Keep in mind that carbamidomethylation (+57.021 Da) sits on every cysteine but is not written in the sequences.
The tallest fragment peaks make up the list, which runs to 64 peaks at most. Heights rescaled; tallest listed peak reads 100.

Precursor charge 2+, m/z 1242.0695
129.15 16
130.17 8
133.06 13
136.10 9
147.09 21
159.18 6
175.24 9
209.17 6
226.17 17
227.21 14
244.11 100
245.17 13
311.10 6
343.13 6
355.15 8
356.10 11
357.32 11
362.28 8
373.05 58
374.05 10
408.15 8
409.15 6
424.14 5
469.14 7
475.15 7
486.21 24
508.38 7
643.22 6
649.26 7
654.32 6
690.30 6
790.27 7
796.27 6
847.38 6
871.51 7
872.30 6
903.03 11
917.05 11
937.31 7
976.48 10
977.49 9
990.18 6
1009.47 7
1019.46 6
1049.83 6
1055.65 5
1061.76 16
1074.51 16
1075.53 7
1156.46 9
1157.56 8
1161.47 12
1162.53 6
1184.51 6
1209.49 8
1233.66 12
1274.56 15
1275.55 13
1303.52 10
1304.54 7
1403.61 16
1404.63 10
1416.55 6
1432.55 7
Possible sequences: no confident match

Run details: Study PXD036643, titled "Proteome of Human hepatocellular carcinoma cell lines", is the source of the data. Species: Homo sapiens. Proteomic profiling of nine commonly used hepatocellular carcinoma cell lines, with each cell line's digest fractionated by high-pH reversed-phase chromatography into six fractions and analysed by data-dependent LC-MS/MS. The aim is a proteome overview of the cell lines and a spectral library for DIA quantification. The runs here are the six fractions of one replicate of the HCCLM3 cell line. The proteins underwent trypsin digestion. Instrument: Q Exactive HF (fragmentation by HCD). Low-resolution MS/MS; allow 0.5 m/z on fragment masses.